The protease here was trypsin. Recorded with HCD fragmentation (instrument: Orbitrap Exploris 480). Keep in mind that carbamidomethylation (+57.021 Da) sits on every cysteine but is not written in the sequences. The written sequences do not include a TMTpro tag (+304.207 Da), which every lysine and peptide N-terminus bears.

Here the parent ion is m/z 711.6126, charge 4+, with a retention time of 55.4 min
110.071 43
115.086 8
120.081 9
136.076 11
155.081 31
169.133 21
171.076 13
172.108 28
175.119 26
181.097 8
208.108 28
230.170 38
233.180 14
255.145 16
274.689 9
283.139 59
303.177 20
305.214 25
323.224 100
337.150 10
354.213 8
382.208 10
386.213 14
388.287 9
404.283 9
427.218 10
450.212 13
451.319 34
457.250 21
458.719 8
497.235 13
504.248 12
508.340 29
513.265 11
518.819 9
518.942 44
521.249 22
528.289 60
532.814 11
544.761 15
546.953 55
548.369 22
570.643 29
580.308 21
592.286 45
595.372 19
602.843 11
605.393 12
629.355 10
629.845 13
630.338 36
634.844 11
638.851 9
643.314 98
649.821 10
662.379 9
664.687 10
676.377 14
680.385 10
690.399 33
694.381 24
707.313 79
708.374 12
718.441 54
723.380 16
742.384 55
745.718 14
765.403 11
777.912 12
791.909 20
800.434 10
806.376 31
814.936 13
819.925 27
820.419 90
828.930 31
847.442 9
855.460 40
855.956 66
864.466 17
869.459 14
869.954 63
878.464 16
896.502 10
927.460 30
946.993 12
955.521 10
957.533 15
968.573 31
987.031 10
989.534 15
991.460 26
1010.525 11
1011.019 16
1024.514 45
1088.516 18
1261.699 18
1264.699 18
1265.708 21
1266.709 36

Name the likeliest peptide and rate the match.
QPQFISRDWHGVPGQVDAAM(ox)AGR [99%]

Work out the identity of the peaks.
175.119 y1; 303.177 y3; 450.212 y4; 521.249 y5; 592.286 y6; 707.313 y7; 806.376 y8; 991.460 y10; 1088.516 y11; 544.761 y11 2+; 638.851 b8 2+; 828.930 b11 2+; 878.464 b12 2+; 386.213 y4-CH4SO; 457.250 y5-CH4SO; 528.289 y6-CH4SO; 643.314 y7-CH4SO; 742.384 y8-CH4SO; 458.719 y9-H2O 2+; 927.460 y10-CH4SO; 1024.514 y11-CH4SO; 629.845 b8-H2O 2+; 630.338 b8-NH3 2+; 723.380 b9-NH3 2+; 791.909 b10-NH3 2+; 819.925 b11-H2O 2+; 820.419 b11-NH3 2+; 869.459 b12-H2O 2+; 869.954 b12-NH3 2+; 946.993 b14-NH3 2+; 1010.525 b15-H2O 2+; 1011.019 b15-NH3 2+; 283.139 PGQ internal; 382.208 VPGQ internal; 497.235 PGQVD internal; 110.071 imm. H; 120.081 imm. F; 305.214 intact tag

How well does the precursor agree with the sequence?
Taking 711.6137 as the calculated m/z, the error equals -1.6 ppm.